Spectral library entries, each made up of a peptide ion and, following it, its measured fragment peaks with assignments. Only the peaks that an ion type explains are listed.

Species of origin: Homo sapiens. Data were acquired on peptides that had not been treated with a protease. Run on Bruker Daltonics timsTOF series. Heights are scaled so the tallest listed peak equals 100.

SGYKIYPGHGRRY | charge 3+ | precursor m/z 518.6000
292.162;1.22% internal YK
405.239;1.73% internal YKI
436.214;1.45% b4
534.273;3.46% y4-NH3
549.298;5.04% b5
671.333;1.58% y5-NH3
728.351;4.07% y6-NH3
745.374;2.91% y6
825.405;17.59% y7-NH3
842.429;19.57% y7
988.471;8.60% y8-NH3
1005.495;40.04% y8
1118.574;88.33% y9
1229.633;12.06% y10-NH3
1246.670;76.07% y10
1392.706;1.51% y11-NH3
1409.730;21.57% y11
1466.755;17.58% y12
1553.783;100.00% parent
Conf.: very strong

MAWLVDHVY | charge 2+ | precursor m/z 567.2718
225.093;1.43% internal DH-CO
237.130;2.77% internal HV
253.088;5.94% internal DH
258.121;3.69% y4-H2O++
300.167;2.40% internal WL
352.157;29.49% internal VDH
389.158;22.28% b3
399.236;3.40% internal WLV
418.203;22.78% y3
451.224;22.38% internal VDHV
465.240;25.66% internal LVDH
466.237;2.90% y7++
470.272;2.24% internal AWLV
474.251;1.84% a4
501.762;1.66% y8++
502.241;7.51% b4
514.262;1.37% internal WLVD
515.225;5.65% y4-H2O
533.230;32.74% y4
601.317;2.75% b5
614.289;8.36% y5-H2O
632.299;76.03% y5
716.341;2.17% b6
727.379;1.78% y6-H2O
745.384;100.00% y6
825.404;3.94% a7
853.401;5.04% b7
913.449;6.60% y7-H2O
931.464;79.49% y7
952.465;2.42% b8
984.487;3.91% y8-H2O
1002.502;57.28% y8
Conf.: very strong

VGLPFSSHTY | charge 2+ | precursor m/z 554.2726
283.124;1.63% y2
402.171;2.77% y3-H2O
410.682;5.01% y7-H2O++
413.176;2.24% internal SSHT
459.197;1.32% internal FSSH
476.233;2.61% y8++
489.208;2.68% y4-H2O
507.212;2.29% y4
556.247;12.33% internal PFSSH
576.232;7.17% y5-H2O
594.249;14.70% y5
657.291;9.27% internal PFSSHT
723.304;8.98% y6-H2O
741.319;21.70% y6
820.361;16.16% y7-H2O
821.354;2.06% y7-H2O iso1
838.368;100.00% y7
951.461;2.38% y8
990.466;1.54% y9-H2O
1008.479;14.43% y9
Conf.: very strong

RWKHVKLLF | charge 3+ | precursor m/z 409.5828
279.167;2.05% y2
295.663;3.87% b4-H2O++
326.167;4.76% b2-NH3
343.186;6.79% b2
378.741;7.06% y6++
454.253;6.67% b3-NH3
471.275;30.49% b3
520.344;9.55% y4
522.322;2.91% b8-H2O++
580.349;15.00% a4
590.323;3.88% b4-H2O
591.305;7.29% b4-NH3
608.336;29.13% b4
619.415;11.62% y5
679.410;21.94% a5
707.409;24.79% b5
756.473;3.89% y6
835.501;53.66% b6
920.588;56.74% a7
930.568;56.74% b7-H2O
931.552;16.43% b7-NH3
948.587;91.26% b7
1033.662;64.79% a8
1044.632;10.47% b8-NH3
1061.662;100.00% b8
Conf.: very strong

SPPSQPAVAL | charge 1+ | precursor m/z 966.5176
339.198;10.60% internal PAVA
410.201;13.72% internal PPSQ
470.291;45.70% y5
479.216;27.00% b5-H2O
481.234;6.93% internal PSQPA
497.229;69.82% b5
598.355;3.57% y6
647.306;17.77% b7-H2O
665.325;28.93% b7
736.399;9.74% a8
746.378;29.79% b8-H2O
764.391;100.00% b8
782.439;21.74% y8
835.426;28.44% b9
879.487;36.79% y9
948.503;8.16% parent-H2O
Conf.: very strong

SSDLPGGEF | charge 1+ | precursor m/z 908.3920
277.116;1.48% y2-H2O
290.091;5.07% b3
341.141;14.14% internal PGGE
352.151;1.76% y3
375.185;1.50% a4
403.179;2.40% b4
409.159;1.61% y4
488.206;4.87% y5-H2O
506.221;100.00% y5
557.249;1.14% b6
614.265;3.20% b7
619.301;6.33% y6
715.310;3.32% a8
725.303;2.13% b8-H2O
743.317;11.67% b8
890.366;4.72% parent-H2O
Conf.: very strong